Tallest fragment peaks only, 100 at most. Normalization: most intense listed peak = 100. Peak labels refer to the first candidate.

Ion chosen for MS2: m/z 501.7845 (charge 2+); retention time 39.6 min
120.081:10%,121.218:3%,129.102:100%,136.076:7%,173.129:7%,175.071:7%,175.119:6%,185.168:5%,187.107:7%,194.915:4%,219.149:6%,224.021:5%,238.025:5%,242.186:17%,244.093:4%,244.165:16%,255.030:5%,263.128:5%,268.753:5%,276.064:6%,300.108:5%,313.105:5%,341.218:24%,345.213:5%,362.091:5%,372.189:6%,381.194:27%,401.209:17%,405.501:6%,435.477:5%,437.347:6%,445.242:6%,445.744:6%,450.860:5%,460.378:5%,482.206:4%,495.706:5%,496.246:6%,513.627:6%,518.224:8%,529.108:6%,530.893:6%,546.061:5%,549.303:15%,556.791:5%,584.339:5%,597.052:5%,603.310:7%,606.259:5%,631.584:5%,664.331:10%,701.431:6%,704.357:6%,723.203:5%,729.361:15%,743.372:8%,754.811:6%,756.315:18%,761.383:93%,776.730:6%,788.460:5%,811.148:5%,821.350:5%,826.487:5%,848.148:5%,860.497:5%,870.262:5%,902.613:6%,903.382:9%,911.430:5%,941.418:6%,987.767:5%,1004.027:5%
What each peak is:
ion	m/z
y2	244.165
y3	345.213
y5	549.303
y6	664.331
y7	761.383
y7^2	381.194
y8^2	445.242
b2	242.186
y1-H2O	129.102
y7-H2O	743.372
y7-H2O^2	372.189
PDGFT internal	518.224
Imm-F	120.081
y8^2+i	445.744
First choice: LKPDGFTPK (0.99)
Monoisotopic mass: 1001.5546 Da | Mass error: -0.1 ppm | Explained intensity: 47% | Bonds covered: 6 of 8 | Species: Chlamydomonas reinhardtii | Measured neutral mass: 1001.554 Da | Order not fixed by the main ion series: G5-F6, P8-K9

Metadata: The sample under study is from Chlamydomonas reinhardtii. The sample: material: soluble secretome of mating gametes; extract: SDS-PAGE gel slice, tryptic digest. Protease for the digest: trypsin. Analysis was carried out on Orbitrap Fusion.